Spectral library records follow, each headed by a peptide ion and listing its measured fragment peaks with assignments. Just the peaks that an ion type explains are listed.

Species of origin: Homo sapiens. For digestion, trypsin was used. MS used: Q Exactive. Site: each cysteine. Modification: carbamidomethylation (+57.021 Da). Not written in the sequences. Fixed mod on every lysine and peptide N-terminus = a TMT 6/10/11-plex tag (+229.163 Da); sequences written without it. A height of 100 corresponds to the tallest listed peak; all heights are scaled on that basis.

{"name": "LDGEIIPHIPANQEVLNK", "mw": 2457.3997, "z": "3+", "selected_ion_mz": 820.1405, "data": [[110.071, 14, "H immonium"], [141.102, 6, "internal-PA-CO"], [169.097, 6, "internal-PA"], [207.123, 25, "internal-PH-CO"], [211.143, 2, "internal-IP"], [230.169, 37, "tag ion"], [235.118, 27, "internal-PH"], [243.109, 3, "internal-NQ"], [283.139, 8, "internal-PAN"], [315.255, 3, "a1+"], [343.254, 5, "b1+"], [372.151, 3, "internal-NQE"], [376.275, 18, "y1+"], [411.197, 4, "internal-PANQ"], [458.281, 12, "b2+"], [490.318, 22, "y2+"], [515.302, 3, "b3+"], [540.241, 8, "internal-PANQE"], [603.402, 24, "y3+"], [616.351, 9, "a4+"], [639.308, 4, "internal-PANQEV"], [644.346, 73, "b4+"], [702.471, 12, "y4+"], [729.435, 15, "a5+"], [739.418, 2, "b5-H2O+"], [757.430, 100, "b5+"], [831.515, 9, "y5+"], [842.519, 8, "a6+"], [852.501, 3, "b6-H2O+"], [870.515, 80, "b6+"], [942.554, 2, "y6-NH3+"], [959.569, 2, "y6+"], [967.569, 3, "b7+"], [1056.600, 3, "y7-NH3+"], [1073.621, 2, "y7+"], [1076.631, 3, "a8+"], [1104.630, 9, "b8+"], [1144.648, 3, "y8+"], [1224.688, 5, "y9-NH3+"], [1241.707, 14, "y9+"]]}
ID confidence: high, 99%

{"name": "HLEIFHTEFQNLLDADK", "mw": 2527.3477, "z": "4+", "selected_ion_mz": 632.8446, "data": [[110.071, 45, "H immonium"], [120.081, 22, "F immonium"], [229.118, 5, "internal-LD"], [230.170, 77, "tag ion"], [276.134, 6, "internal-FQ"], [305.181, 5, "b3++"], [361.724, 6, "b4++"], [367.229, 20, "b1+"], [376.276, 85, "y1+"], [390.177, 5, "internal-FQN"], [480.312, 10, "b2+"], [491.303, 58, "y2+"], [562.340, 53, "y3+"], [609.356, 31, "b3+"], [659.356, 5, "y4-H2O+"], [677.367, 100, "y4+"], [694.446, 10, "a4+"], [722.441, 35, "b4+"], [790.449, 25, "y5+"], [841.514, 6, "a5+"], [869.510, 50, "b5+"], [978.574, 15, "a6+"], [1006.567, 38, "b6+"], [1089.604, 34, "b7-H2O+"], [1107.614, 24, "b7+"], [1218.649, 31, "b8-H2O+"], [1236.658, 58, "b8+"], [1365.717, 9, "b9-H2O+"], [1383.729, 41, "b9+"], [1483.791, 8, "a10+"], [1493.775, 9, "b10-H2O+"], [1511.786, 42, "b10+"], [1597.836, 10, "a11+"], [1607.816, 9, "b11-H2O+"], [1625.827, 29, "b11+"]]}
ID confidence: high, 99%

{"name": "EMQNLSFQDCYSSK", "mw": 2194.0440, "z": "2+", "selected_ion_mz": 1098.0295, "data": [[101.071, 2, "Q immonium"], [104.053, 3, "M immonium"], [120.081, 7, "F immonium"], [136.076, 3, "Y immonium"], [228.135, 2, "internal-NL"], [230.170, 100, "tag ion"], [243.109, 3, "internal-QN"], [260.107, 6, "internal-MQ"], [276.065, 3, "internal-DC"], [276.134, 4, "internal-FQ"], [331.218, 36, "a1+"], [359.213, 69, "b1+"], [374.150, 3, "internal-MQN"], [376.276, 20, "y1+"], [391.161, 4, "internal-FQD"], [404.123, 3, "internal-QDC"], [462.258, 14, "a2+"], [463.308, 17, "y2+"], [478.194, 2, "internal-SFQD"], [490.253, 34, "b2+"], [550.339, 19, "y3+"], [590.317, 16, "a3+"], [618.312, 37, "b3+"], [704.359, 18, "a4+"], [713.404, 9, "y4+"], [715.328, 3, "b4-NH3+"], [732.354, 57, "b4+"], [817.443, 14, "a5+"], [845.438, 19, "b5+"], [873.434, 17, "y5+"], [904.474, 5, "a6+"], [914.459, 8, "b6-H2O+"], [932.470, 15, "b6+"], [988.460, 6, "y6+"], [1051.542, 3, "a7+"], [1061.529, 4, "b7-H2O+"], [1079.538, 3, "b7+"], [1116.516, 4, "y7+"], [1263.585, 3, "y8+"], [1305.589, 2, "b9-NH3+"], [1322.622, 4, "b9+"], [1350.619, 4, "y9+"]]}
ID confidence: high, 99%

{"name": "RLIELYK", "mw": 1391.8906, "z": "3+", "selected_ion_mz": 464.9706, "data": [[102.055, 18, "E immonium"], [136.076, 54, "Y immonium"], [215.139, 5, "internal-IE-CO"], [230.170, 48, "tag ion"], [243.134, 5, "internal-IE"], [356.218, 4, "internal-LIE"], [376.276, 79, "y1+"], [386.271, 42, "b1+"], [471.361, 24, "a2+"], [482.329, 75, "b2-NH3+"], [499.356, 7, "b2+"], [539.339, 100, "y2+"], [584.445, 24, "a3+"], [595.413, 48, "b3-NH3+"], [612.440, 8, "b3+"], [652.423, 37, "y3+"], [713.488, 76, "a4+"], [724.456, 66, "b4-NH3+"], [741.482, 99, "b4+"], [763.455, 9, "y4-H2O+"], [781.466, 19, "y4+"], [826.572, 30, "a5+"], [837.539, 16, "b5-NH3+"], [854.568, 27, "b5+"], [894.550, 5, "y5+"], [989.634, 24, "a6+"], [1017.628, 14, "b6+"]]}
ID confidence: high, 99%

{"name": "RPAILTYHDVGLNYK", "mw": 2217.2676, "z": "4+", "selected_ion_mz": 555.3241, "data": [[110.072, 100, "H immonium"], [136.076, 44, "Y immonium"], [230.170, 62, "tag ion"], [253.093, 13, "internal-HD"], [386.269, 5, "b1+"], [537.335, 6, "b3-NH3+"], [539.339, 27, "y2+"], [636.355, 7, "y3-NH3+"], [639.451, 9, "a4+"], [650.420, 8, "b4-NH3+"], [653.382, 29, "y3+"], [667.445, 5, "b4+"], [766.464, 4, "y4+"], [780.530, 18, "b5+"], [823.488, 13, "y5+"], [853.583, 15, "a6+"], [863.567, 24, "b6-H2O+"], [881.578, 59, "b6+"], [1016.647, 40, "a7+"], [1026.631, 12, "b7-H2O+"], [1044.641, 77, "b7+"], [1153.706, 10, "a8+"], [1181.702, 14, "b8+"], [1296.727, 73, "b9+"], [1452.817, 7, "b11+"]]}
ID confidence: high, 99%